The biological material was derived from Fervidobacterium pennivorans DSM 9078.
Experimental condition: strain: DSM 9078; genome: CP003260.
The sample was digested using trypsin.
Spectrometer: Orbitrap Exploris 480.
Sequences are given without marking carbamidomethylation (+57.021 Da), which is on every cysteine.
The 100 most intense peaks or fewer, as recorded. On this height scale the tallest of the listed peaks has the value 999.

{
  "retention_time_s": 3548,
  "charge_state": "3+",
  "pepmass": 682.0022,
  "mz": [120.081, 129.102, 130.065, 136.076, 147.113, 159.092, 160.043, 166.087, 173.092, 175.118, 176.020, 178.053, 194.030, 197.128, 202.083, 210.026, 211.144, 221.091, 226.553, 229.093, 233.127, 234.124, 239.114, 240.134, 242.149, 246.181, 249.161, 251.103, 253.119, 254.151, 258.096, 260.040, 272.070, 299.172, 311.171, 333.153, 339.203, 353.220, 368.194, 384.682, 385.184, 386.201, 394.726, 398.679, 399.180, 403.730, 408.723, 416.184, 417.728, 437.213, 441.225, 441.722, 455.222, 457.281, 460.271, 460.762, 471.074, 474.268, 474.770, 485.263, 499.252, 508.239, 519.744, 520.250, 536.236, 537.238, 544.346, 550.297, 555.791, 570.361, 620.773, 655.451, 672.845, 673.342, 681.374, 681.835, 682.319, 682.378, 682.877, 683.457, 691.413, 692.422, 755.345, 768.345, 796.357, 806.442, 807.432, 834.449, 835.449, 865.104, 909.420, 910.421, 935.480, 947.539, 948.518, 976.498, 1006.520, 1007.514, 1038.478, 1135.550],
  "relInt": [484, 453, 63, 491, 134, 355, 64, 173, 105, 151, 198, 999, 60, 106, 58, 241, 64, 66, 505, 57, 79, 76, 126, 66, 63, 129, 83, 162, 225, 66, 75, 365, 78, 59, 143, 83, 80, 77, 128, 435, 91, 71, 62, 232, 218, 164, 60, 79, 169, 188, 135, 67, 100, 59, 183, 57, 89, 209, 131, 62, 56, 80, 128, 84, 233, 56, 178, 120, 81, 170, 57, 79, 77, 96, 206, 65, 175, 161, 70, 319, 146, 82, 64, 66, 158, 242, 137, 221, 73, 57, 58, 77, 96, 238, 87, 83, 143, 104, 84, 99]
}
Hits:
- NFHHPYIEAEDFGGAIVK - almost certain, 99%
Theoretical neutral mass: 2042.9850 Da; Precursor neutral mass: 2042.985 Da; Order taken from the database: N1-H4, P5-Y6, G13-I16
Interpreted peaks: 147.113 = y1 +K, 246.181 = y2 +V, 544.346 = y6, 691.413 = y7 +F, 806.442 = y8 +D, 403.730 = y8++, 935.480 = y9 +E, 1006.520 = y10 +A, 1135.550 = y11 +E, 536.236 = b4, 796.357 = b6 +PY, 398.679 = b6++, 455.222 = b7++ +I, 1038.478 = b8 +E, 519.744 = b8++, 129.102 = y1-H2O, 234.124 = a2, 508.239 = a4, 242.149 = GAI internal, 299.172 = GGAI internal, 333.153 = FGGA internal, 120.081 = Imm-F, 136.076 = Imm-Y, 399.180 = b6++ isotope, 520.250 = b8++ isotope, 537.238 = b4 isotope, 692.422 = y7 isotope